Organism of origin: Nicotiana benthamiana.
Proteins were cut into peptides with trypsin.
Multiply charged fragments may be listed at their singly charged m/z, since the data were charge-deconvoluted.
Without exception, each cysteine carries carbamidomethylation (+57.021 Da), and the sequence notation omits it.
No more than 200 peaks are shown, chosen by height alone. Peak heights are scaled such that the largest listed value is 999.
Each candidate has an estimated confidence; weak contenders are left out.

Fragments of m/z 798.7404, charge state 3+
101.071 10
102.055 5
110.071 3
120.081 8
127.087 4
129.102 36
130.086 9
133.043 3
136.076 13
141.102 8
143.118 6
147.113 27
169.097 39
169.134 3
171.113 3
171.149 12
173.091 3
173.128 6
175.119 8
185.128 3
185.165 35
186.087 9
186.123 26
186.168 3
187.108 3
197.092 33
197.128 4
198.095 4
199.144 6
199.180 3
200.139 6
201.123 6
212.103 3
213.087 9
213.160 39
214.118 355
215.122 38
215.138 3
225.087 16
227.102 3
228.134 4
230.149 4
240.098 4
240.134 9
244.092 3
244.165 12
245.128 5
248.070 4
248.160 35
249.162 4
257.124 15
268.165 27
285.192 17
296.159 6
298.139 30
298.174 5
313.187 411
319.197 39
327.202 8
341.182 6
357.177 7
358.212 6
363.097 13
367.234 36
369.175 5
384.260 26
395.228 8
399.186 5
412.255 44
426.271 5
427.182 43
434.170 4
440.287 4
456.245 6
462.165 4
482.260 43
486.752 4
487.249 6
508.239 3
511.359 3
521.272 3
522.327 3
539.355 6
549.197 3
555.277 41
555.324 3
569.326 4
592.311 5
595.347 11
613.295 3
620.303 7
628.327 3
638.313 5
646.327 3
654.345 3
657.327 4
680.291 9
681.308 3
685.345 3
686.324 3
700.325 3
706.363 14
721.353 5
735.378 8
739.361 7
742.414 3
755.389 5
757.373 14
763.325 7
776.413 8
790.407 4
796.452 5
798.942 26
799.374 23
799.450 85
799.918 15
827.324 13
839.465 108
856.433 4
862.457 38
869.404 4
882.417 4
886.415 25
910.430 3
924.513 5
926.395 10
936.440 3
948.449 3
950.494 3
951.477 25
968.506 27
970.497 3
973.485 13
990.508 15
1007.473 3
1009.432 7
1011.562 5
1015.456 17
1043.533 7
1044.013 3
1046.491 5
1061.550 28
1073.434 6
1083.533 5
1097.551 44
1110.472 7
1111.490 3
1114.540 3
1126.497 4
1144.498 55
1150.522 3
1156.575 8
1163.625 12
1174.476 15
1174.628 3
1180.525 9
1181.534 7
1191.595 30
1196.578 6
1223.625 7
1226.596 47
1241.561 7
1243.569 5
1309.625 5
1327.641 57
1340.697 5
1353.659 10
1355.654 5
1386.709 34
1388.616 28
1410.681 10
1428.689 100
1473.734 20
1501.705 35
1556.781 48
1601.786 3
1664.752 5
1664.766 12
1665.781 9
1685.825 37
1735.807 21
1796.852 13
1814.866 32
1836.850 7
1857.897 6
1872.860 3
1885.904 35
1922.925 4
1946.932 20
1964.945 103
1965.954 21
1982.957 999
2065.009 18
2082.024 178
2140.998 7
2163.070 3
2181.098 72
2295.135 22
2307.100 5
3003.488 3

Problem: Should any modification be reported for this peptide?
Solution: Modifications to report: none.

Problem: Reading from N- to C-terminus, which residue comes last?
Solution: K = lysine.

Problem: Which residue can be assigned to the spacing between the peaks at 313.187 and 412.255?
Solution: The separation is 99.068, consistent with valine (V) at residue mass 99.068.

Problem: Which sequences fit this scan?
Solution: VNVVPAEEKTTEEEPFLYATK, probability 0.99

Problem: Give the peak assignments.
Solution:
147.113 → y1
248.160 → y2
319.197 → y3
482.260 → y4
595.347 → y5
298.174 → y5^2
742.414 → y6
839.465 → y7
968.506 → y8
1097.551 → y9
1226.596 → y10
1327.641 → y11
1428.689 → y12
1556.781 → y13
1685.825 → y14
1814.866 → y15
1885.904 → y16
1982.957 → y17
2082.024 → y18
2181.098 → y19
2295.135 → y20
214.118 → b2
313.187 → b3
412.255 → b4
129.102 → y1-18
130.086 → y1-17
230.149 → y2-18
950.494 → y8-18
951.477 → y8-17
1309.625 → y11-18
1410.681 → y12-18
1796.852 → y15-18
1964.945 → y17-18
2065.009 → y18-17
2163.070 → y19-18
197.092 → b2-17
296.159 → b3-17
395.228 → b4-17
186.123 → a2
285.192 → a3
384.260 → a4
141.102 → int PA-28
169.097 → int PA
169.134 → int VP-28
171.149 → int VV-28
173.091 → int AT
197.128 → int VP
199.144 → int VV
227.102 → int EP
245.128 → int PF
268.165 → int VPA
298.139 → int PAE
358.212 → int PFL
367.234 → int VVPA
427.182 → int PAEE
521.272 → int PFLY
555.277 → int PAEEK
592.311 → int PFLYA
102.055 → imm. E
120.081 → imm. F
136.076 → imm. Y
198.095 → b2-17+i
215.122 → b2+i
249.162 → y2+i
1965.954 → y17-18+i

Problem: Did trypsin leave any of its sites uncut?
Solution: Uncut after K9; total 1.

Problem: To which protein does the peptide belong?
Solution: Pre-mRNA-processing protein 40A isoform X1 (LOC104217271, A0A1U7VTP2, Nicotiana sylvestris), residues 437 to 457; the same sequence is also encoded elsewhere (other genes: 2).

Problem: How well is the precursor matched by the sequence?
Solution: theoretical_mz=798.7407; error=-0.4 ppm.

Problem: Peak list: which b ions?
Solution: b2, b3 and b4.